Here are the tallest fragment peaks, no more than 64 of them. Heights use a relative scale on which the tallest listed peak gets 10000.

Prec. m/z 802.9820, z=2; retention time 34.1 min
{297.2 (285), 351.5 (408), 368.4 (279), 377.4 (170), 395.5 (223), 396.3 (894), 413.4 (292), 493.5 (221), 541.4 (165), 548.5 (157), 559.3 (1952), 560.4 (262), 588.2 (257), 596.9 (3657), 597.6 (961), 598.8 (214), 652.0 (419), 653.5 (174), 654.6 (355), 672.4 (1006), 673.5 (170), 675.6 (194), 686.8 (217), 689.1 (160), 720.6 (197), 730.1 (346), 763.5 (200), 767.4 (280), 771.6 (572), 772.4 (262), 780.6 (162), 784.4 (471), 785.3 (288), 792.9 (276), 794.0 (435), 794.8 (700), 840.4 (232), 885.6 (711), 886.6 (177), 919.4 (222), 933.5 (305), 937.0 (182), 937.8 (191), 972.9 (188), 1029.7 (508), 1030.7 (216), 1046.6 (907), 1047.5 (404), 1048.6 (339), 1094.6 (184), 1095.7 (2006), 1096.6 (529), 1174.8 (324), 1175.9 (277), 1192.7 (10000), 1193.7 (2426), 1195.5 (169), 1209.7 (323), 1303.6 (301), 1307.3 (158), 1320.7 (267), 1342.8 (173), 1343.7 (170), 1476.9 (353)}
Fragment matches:
ion	m/z
y11	1192.7
y11^2	596.9
y11 M+1	1193.7
y10	1095.7
y5	559.3
y6	672.4
b10	1046.6
b4-NH3	396.3
y8	885.6
y7	771.6
y10 M+1	1096.6
b10-NH3	1029.7
p-H2O^2	794.0
b10 M+1	1047.5
y14	1476.9
y11-H2O	1174.8
b9	933.5
b4	413.4
y11-H2O M+1	1175.9
y12	1320.7
y5 M+1	560.4
y7 M+1	772.4
b10-NH3 M+1	1030.7
y8 M+1	886.6
y6 M+1	673.5
Top hit: KGVQPPINVLPSLSR (confidence 0.99)
Modifications: none
Molecular formula: C72H125N21O20
Calculated monoisotopic mass: 1603.9410 Da
Share of listed intensity explained: 73%
Backbone bonds with an ion: 8 of 14
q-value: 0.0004
Source protein: V-type ATP synthase beta chain (ntpB, A0A136WD19)
Position in protein: 336-350
Taxon: Anaerotignum neopropionicum
Measured neutral mass: 1603.949 Da
Stretches of unproven order: G2-V3, P6-I7, P11-R15

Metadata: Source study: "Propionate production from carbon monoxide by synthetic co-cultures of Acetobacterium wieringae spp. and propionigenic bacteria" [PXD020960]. The study's record names Acetobacterium wieringae and Anaerotignum neopropionicum DSM 3847. The sample: strain: Acetobacterium wieringae strain JM + Anaerotignum neopropionicum DSM 3847; material: cell pellet; treatment: carbon monoxide with 20 mM acetate; medium: basal medium with 1 mM formate, 0.1 g/L yeast extract, 20 mM acetate, CO/N2/CO2 (50:30:20) headspace; time: day 15; extract: SDS lysate, in-gel trypsin digest; fraction: gel slice 2. Protease used: trypsin. Mass spectrometer: LTQ Orbitrap. Fragmentation method: CID. Expect fragment mass errors of up to 0.5 m/z.